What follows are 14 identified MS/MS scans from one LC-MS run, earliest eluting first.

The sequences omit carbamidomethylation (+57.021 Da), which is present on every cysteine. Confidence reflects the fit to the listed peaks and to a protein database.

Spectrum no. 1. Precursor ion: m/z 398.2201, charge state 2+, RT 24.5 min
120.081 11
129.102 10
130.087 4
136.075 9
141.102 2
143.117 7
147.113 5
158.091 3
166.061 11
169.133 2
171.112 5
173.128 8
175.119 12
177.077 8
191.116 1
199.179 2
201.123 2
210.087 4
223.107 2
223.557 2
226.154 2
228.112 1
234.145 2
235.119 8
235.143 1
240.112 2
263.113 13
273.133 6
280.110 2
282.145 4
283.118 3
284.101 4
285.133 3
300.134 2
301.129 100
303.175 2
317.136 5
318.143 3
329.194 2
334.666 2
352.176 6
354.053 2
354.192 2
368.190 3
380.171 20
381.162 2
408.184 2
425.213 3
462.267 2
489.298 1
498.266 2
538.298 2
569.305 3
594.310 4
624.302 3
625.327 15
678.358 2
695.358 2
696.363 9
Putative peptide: VASLSYR, very high, 98%
Modified residues: none | Protein match: Ubiquitin carboxyl-terminal hydrolase 36 (Usp36, B1AQJ2) | Taxon: Mus musculus | Precursor neutral mass: 794.426 Da | Residues whose order the peaks leave open: S5-Y6
Peak annotations: 136.075 imm(Y), 143.117 a2, 158.091 y1-NH3, 171.112 b2, 175.119 y1, 408.184 y3-NH3, 425.213 y3, 538.298 y4, 625.327 y5, 678.358 y6-H2O, 696.363 y6

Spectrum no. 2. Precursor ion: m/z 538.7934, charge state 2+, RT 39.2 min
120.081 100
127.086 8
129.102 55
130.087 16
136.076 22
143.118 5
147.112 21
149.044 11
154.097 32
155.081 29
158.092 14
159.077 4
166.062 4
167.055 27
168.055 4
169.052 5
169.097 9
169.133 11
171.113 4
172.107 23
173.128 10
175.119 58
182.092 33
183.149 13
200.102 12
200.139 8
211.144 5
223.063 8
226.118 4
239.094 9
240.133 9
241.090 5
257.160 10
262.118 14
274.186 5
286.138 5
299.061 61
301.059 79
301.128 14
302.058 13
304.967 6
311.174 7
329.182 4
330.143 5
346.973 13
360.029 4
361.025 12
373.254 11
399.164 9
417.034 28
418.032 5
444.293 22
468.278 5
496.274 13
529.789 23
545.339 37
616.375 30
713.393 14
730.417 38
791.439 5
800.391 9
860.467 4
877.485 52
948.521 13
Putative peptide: QAFNATAVVR, very high, 99%
Modified residues: none | Precursor neutral mass: 1075.572 Da | Residues whose order the peaks leave open: none
Peak annotations: 120.081 imm(F), 143.118 internal AV-CO, 158.092 y1-NH3, 171.113 internal AV, 172.107 a2, 175.119 y1, 182.092 b2-H2O, 200.102 b2, 257.160 y2-NH3, 262.118 internal FN, 274.186 y2, 330.143 b3-NH3, 373.254 y3, 444.293 y4, 529.789 prec-H2O(2+), 545.339 y5, 616.375 y6, 713.393 y7-NH3, 730.417 y7, 860.467 y8-NH3, 877.485 y8, 948.521 y9

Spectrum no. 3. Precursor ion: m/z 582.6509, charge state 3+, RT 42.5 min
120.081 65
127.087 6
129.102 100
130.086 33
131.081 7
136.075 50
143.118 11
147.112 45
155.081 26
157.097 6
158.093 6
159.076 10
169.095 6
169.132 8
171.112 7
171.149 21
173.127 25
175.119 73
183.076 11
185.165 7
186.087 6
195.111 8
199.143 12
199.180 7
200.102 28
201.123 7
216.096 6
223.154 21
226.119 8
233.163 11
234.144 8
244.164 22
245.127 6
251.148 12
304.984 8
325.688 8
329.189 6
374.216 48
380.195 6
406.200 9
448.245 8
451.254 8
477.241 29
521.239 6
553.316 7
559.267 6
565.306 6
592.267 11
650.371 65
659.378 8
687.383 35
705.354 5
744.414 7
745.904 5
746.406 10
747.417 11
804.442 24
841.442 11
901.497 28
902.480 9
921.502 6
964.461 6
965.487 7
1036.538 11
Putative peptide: ASPPPQGPLPGPPGALHR, high, 90%
Modified residues: none | Protein match: OTU domain-containing protein 5 (Otud5, Q3U2S4) | Taxon: Mus musculus | Precursor neutral mass: 1744.931 Da | Residues whose order the peaks leave open: A1-S2, P4-L9, G14-H17
Peak annotations: 131.081 a2, 158.093 y1-NH3, 159.076 b2, 175.119 y1, 226.119 internal PGA, 325.688 y6(2+), 374.216 y7(2+), 451.254 y9(2+), 477.241 internal PPPQG, 553.316 y5, 650.371 y6, 745.904 y15(2+), 746.406 y15(2+) 13C, 747.417 y7, 804.442 y8, 901.497 y9

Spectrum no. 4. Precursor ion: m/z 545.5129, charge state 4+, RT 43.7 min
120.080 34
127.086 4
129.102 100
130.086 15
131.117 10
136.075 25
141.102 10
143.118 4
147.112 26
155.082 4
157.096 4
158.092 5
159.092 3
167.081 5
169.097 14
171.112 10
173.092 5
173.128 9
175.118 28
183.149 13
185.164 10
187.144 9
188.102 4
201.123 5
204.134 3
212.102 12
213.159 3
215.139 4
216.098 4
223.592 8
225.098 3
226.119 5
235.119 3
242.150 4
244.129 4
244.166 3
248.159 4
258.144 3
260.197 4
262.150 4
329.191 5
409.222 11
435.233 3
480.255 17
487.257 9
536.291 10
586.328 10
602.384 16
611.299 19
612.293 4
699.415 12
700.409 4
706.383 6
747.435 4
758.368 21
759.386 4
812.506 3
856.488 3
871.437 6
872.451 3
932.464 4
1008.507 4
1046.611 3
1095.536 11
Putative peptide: KVPNSEEYHSHLFMAYAR, high, 90%
Modified residues: none | Protein match: N-alpha-acetyltransferase 25, NatB auxiliary subunit (Naa25, Q8BWZ3) | Taxon: Mus musculus | Precursor neutral mass: 2178.022 Da | Residues whose order the peaks leave open: K1-H9, Y16-A17
Peak annotations: 120.080 imm(F), 136.075 imm(Y), 158.092 y1-NH3, 175.118 y1, 409.222 y3, 480.255 y4, 611.299 y5, 758.368 y6, 871.437 y7, 1008.507 y8, 1095.536 y9

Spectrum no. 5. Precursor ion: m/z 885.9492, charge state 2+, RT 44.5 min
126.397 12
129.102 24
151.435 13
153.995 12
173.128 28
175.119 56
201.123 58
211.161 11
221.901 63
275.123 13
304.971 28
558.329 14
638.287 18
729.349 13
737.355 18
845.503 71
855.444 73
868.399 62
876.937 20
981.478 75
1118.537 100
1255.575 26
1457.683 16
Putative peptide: SLITTHHLMVYGNER, very high, 99%
Modified residues: none | Protein match: Phosphatidylinositol-binding clathrin assembly protein (Picalm, Q7M6Y3) | Taxon: Mus musculus | Precursor neutral mass: 1769.884 Da | Residues whose order the peaks leave open: S1-L2, T4-H6, Y11-E14
Peak annotations: 173.128 a2, 175.119 y1, 201.123 b2, 275.123 internal HH, 638.287 y5, 729.349 y12(2+), 737.355 y6, 868.399 y7, 876.937 prec-H2O(2+), 981.478 y8, 1118.537 y9, 1457.683 y12

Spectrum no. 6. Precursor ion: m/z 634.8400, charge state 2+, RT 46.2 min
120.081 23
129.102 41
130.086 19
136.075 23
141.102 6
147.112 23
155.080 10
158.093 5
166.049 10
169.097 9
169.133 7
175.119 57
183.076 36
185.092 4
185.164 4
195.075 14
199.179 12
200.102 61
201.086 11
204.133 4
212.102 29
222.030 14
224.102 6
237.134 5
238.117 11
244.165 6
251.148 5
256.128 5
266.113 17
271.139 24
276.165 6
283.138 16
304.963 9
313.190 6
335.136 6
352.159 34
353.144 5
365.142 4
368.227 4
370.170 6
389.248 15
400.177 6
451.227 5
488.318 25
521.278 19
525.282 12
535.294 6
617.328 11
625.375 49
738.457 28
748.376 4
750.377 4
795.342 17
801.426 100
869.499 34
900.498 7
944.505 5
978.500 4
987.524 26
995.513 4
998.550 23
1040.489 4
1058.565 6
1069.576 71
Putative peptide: AQAEMLHVLTR, very high, 99%
Modified residues: none | Protein match: Sphingomyelin phosphodiesterase 2 (Smpd2, O70572) | Taxon: Mus musculus | Precursor neutral mass: 1267.665 Da | Residues whose order the peaks leave open: A1-Q2
Peak annotations: 158.093 y1-NH3, 175.119 y1, 183.076 b2-NH3, 200.102 b2, 201.086 internal AE, 237.134 internal HV, 251.148 internal LH, 271.139 b3, 276.165 y2, 313.190 y5(2+), 389.248 y3, 400.177 b4, 488.318 y4, 535.294 y9(2+), 625.375 y5, 738.457 y6, 869.499 y7, 998.550 y8, 1069.576 y9

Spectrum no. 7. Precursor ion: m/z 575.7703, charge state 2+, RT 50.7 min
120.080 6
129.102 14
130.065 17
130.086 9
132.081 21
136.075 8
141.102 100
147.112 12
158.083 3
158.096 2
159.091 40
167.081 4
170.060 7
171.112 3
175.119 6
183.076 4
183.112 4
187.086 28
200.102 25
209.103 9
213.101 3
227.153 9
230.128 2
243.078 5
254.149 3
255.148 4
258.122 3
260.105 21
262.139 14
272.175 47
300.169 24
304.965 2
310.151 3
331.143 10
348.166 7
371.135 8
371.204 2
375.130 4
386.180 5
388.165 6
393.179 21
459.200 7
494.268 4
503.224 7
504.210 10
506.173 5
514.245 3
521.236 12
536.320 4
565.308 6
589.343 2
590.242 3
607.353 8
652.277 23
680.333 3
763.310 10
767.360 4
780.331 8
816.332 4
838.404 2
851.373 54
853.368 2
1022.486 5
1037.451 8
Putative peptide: LWAQMQMDK, very high, 99%
Modified residues: none | Protein match: Ran-binding protein 3 (Ranbp3, Q9CT10) | Taxon: Mus musculus | Precursor neutral mass: 1149.526 Da | Residues whose order the peaks leave open: none
Peak annotations: 129.102 y1-H2O, 130.086 y1-NH3, 147.112 y1, 159.091 imm(W), 200.102 internal AQ, 230.128 internal WA-CO, 258.122 internal WA, 260.105 internal QM, 262.139 y2, 272.175 a2, 300.169 b2, 331.143 internal AQM, 371.204 b3, 375.130 internal QMD, 386.180 internal WAQ, 388.165 internal QMQ, 393.179 y3, 459.200 internal AQMQ, 503.224 y4-H2O, 504.210 y4-NH3, 506.173 internal MQMD, 521.236 y4, 652.277 y5, 763.310 y6-NH3, 780.331 y6, 851.373 y7, 1037.451 y8

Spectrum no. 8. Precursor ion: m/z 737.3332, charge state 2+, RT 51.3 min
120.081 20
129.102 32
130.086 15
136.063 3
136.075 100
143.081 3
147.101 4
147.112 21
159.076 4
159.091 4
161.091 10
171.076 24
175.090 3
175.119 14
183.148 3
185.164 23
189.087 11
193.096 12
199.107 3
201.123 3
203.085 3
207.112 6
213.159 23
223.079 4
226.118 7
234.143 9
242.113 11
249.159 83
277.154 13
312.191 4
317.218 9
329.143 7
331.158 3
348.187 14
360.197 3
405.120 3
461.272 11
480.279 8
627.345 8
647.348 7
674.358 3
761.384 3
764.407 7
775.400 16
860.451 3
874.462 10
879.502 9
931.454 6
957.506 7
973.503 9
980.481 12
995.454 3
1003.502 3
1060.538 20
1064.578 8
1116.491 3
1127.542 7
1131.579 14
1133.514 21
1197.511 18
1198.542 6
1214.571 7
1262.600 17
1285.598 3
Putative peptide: YISDSM[Oxidation]NWLNSK, very high, 99%
Modified residues: oxidation on M6 | Protein match: Heat shock 70 kDa protein 4L (Hspa4l, P48722) | Taxon: Mus musculus | Precursor neutral mass: 1472.652 Da | Residues whose order the peaks leave open: Y1-I2, S3-D4, S5-M6
Peak annotations: 129.102 y1-H2O, 130.086 y1-NH3, 136.075 imm(Y), 147.112 y1, 159.091 imm(W), 234.143 y2, 249.159 a2, 277.154 b2, 331.158 y3-NH3, 348.187 y3, 461.272 y4, 647.348 y5, 761.384 y6, 931.454 y8-CH4SO, 995.454 y8, 1133.514 y10-CH4SO, 1197.511 y10
Probable second peptide in the scan: TSASFSEHFYGLK [z=2] - 189.087 b2, 317.218 y3, 480.279 y4, 627.345 y5, 764.407 y6, 980.481 y8, 1127.542 y9, 1214.571 y10

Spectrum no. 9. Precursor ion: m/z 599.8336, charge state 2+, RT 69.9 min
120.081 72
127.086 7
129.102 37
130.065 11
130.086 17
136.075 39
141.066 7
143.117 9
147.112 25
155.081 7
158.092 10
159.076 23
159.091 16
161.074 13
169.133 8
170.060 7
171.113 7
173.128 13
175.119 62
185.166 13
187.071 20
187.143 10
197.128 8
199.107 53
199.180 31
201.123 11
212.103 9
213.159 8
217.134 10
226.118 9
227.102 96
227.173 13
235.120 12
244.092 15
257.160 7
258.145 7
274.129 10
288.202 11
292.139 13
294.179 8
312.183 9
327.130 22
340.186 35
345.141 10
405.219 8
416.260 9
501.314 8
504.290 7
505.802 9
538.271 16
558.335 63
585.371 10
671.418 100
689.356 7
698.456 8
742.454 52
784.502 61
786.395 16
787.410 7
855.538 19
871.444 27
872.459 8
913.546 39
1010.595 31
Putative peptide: GMPEILGQVVR, very high, 99%
Modified residues: none | Protein match: TELO2-interacting protein 2 (Tti2, Q8BGV4) | Taxon: Mus musculus | Precursor neutral mass: 1197.653 Da | Residues whose order the peaks leave open: G1-M2, Q8-V10
Peak annotations: 158.092 y1-NH3, 161.074 a2, 175.119 y1, 257.160 y2-NH3, 340.186 internal PEI, 501.314 y4, 505.802 y9(2+), 558.335 y5, 671.418 y6, 784.502 y7, 913.546 y8, 1010.595 y9

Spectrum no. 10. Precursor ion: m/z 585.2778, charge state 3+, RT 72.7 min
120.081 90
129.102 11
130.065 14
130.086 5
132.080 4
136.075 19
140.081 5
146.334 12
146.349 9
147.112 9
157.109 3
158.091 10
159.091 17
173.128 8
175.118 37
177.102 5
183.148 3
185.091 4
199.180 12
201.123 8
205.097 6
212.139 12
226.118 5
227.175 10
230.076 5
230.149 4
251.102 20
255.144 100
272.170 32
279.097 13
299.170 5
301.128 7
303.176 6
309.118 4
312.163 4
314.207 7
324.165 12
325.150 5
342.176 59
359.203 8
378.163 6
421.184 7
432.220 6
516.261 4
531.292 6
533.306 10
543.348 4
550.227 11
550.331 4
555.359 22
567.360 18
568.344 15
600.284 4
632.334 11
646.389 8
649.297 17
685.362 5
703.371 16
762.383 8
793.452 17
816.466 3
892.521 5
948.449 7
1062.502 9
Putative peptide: AAFGCSGTWLATVEQR, high, 90%
Modified residues: only the fixed ones | Protein match: WD repeat-containing protein 75 (Wdr75, Q3U821) | Taxon: Mus musculus | Precursor neutral mass: 1752.812 Da | Residues whose order the peaks leave open: A1-L10
Peak annotations: 120.081 imm(F), 157.109 y1-H2O, 158.091 y1-NH3, 159.091 imm(W), 175.118 y1, 303.176 y2, 432.220 y3, 531.292 y4, 632.334 y5, 685.362 y6-H2O, 703.371 y6

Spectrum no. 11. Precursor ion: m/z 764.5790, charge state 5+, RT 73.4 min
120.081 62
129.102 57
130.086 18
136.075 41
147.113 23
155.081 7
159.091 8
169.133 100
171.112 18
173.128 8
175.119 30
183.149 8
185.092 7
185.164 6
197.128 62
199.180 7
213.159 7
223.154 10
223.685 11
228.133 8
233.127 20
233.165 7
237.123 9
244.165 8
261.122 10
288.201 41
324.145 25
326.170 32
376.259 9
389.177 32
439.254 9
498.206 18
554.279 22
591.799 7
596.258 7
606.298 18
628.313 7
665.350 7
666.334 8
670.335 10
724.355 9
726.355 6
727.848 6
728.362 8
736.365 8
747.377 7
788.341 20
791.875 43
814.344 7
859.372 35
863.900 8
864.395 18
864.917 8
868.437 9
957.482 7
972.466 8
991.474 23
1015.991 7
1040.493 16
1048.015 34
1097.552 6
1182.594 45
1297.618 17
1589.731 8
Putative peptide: WHNLPAHQGAVQDQPYQLPVEIDPLIACGTGTHR, high, 90%
Modified residues: only the fixed ones | Protein match: Lipopolysaccharide-responsive and beige-like anchor protein (Lrba, Q9ESE1) | Taxon: Mus musculus | Precursor neutral mass: 3817.859 Da | Residues whose order the peaks leave open: W1-H2, N3-V11, P15-L18, P19-I22, P24-L25, G29-H33
Peak annotations: 136.075 imm(Y), 159.091 imm(W), 175.119 y1, 228.133 internal GAV, 324.145 b2, 326.170 internal PVE, 389.177 internal QPY, 439.254 internal LPVE, 554.279 y5-NH3, 591.799 y11(2+), 606.298 b11(2+), 628.313 y6, 670.335 b12(2+), 727.848 b13(2+), 788.341 y7, 791.875 b14(2+), 859.372 y8, 868.437 y16(2+), 972.466 y9, 1182.594 y11, 1297.618 y12

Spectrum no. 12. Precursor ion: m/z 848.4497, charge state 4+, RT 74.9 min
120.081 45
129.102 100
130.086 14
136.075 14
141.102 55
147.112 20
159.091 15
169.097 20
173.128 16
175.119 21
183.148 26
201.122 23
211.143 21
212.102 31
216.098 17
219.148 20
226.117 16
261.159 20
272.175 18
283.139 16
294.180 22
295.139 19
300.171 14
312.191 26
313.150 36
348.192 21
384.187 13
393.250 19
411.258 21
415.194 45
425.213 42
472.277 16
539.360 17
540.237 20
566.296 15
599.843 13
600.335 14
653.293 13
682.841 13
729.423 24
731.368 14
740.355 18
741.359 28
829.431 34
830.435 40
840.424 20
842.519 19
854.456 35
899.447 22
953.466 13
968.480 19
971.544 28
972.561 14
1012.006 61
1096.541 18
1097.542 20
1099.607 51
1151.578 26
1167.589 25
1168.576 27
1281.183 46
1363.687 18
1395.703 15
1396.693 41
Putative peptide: APNTSLFVPLTVKPQGPSADGDVGAELTRPLDK, high, 90%
Modified residues: none | Protein match: ATP-dependent RNA helicase SUPV3L1, mitochondrial (Supv3l1, Q80YD1) | Taxon: Mus musculus | Precursor neutral mass: 3389.770 Da | Residues whose order the peaks leave open: A1-P2, S5-F7, P9-K13, P14-Q15, G16-D22, G24-A25, E26-L27, T28-R29, P30-D32
Peak annotations: 120.081 imm(F), 129.102 y1-H2O, 130.086 y1-NH3, 141.102 a2, 147.112 y1, 169.097 b2, 283.139 b3, 294.180 internal PLT-H2O, 295.139 internal PNT-H2O, 312.191 internal PLT, 313.150 internal PNT, 348.192 internal SLF, 384.187 b4, 411.258 internal VPLT, 472.277 y4, 566.296 b6-H2O, 599.843 y11(2+), 729.423 y6, 731.368 b7, 830.435 b8, 854.456 y25(3+), 899.447 y18(2+), 971.544 y8, 1012.006 y20(2+), 1099.607 y10, 1167.589 y23-NH3(2+), 1281.183 y25(2+)

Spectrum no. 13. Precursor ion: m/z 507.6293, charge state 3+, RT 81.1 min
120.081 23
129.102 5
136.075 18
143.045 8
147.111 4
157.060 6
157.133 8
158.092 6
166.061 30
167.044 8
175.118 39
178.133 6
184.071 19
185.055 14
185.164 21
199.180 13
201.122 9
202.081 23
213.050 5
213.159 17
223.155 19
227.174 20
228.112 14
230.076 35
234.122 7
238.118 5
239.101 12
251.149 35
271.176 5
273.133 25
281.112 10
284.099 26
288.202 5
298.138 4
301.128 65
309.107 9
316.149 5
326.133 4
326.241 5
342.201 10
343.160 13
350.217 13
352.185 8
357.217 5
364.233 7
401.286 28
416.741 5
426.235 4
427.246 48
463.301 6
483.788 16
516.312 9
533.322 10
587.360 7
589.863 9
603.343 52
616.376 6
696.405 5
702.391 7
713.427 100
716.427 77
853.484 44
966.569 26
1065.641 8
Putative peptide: NDLLVLHLSDLIR, very high, 99%
Modified residues: none | Protein match: HEAT repeat-containing protein 5B (Heatr5b, Q8C547) | Taxon: Mus musculus | Precursor neutral mass: 1519.866 Da | Residues whose order the peaks leave open: N1-D2
Peak annotations: 158.092 y1-NH3, 175.118 y1, 185.164 internal LV-CO, 199.180 internal LL-CO, 201.122 internal LS, 202.081 a2, 213.050 b2-NH3, 213.159 internal LV, 223.155 internal LH-CO, 227.174 internal LL, 230.076 b2, 251.149 internal LH, 271.176 y2-NH3, 288.202 y2, 298.138 internal LSD-H2O, 316.149 internal LSD, 326.133 b3-NH3, 326.241 internal LLV, 342.201 internal DLL, 343.160 b3, 350.217 internal VLH, 364.233 internal LHL, 401.286 y3, 427.246 y7(2+), 463.301 internal LVLH, 483.788 y8(2+), 516.312 y4, 533.322 y9(2+), 589.863 y10(2+), 603.343 y5, 716.427 y6, 853.484 y7, 966.569 y8, 1065.641 y9

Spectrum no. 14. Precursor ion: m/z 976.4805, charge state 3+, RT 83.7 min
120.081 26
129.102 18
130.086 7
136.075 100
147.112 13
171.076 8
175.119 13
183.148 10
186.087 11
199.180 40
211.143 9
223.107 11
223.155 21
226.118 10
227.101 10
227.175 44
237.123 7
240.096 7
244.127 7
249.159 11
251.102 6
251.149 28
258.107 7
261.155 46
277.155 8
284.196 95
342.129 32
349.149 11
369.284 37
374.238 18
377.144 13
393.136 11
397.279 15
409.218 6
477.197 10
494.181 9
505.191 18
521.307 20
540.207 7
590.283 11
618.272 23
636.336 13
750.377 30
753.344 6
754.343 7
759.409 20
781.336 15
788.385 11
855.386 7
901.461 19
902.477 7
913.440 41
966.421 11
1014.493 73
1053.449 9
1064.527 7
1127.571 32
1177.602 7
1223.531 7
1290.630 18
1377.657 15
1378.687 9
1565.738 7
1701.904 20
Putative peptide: LLGLPEDYLYGQSTSYLTYNDFINK, very high, 99%
Modified residues: none | Protein match: DNA topoisomerase 2-alpha (Top2a, Q01320) | Taxon: Mus musculus | Precursor neutral mass: 2926.420 Da | Residues whose order the peaks leave open: P5-Y8, L9-Y10, G11-Q12, S13-T14
Peak annotations: 120.081 imm(F), 129.102 y1-H2O, 130.086 y1-NH3, 136.075 imm(Y), 147.112 y1, 183.148 internal LP-CO, 186.087 internal GQ, 199.180 a2, 211.143 internal LP, 223.107 internal SY-CO, 227.101 internal PE, 227.175 b2, 244.127 y2-NH3, 249.159 internal YL-CO, 251.102 internal SY, 261.155 y2, 277.155 internal YL, 284.196 b3, 342.129 internal PED, 349.149 internal YGQ, 369.284 a4, 374.238 y3, 377.144 internal NDF, 397.279 b4, 505.191 internal PEDY, 521.307 y4, 540.207 internal YNDF, 618.272 internal PEDYL, 636.336 y5, 750.377 y6, 781.336 internal PEDYLY, 901.461 b8, 913.440 y7, 1014.493 y8, 1127.571 y9, 1177.602 b10, 1290.630 y10, 1377.657 y11, 1565.738 y13

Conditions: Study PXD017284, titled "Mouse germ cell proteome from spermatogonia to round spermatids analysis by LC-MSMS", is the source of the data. Sampled organism(s): Mus musculus. The protease here was trypsin. Which instrument and fragmentation? Q Exactive HF and HCD.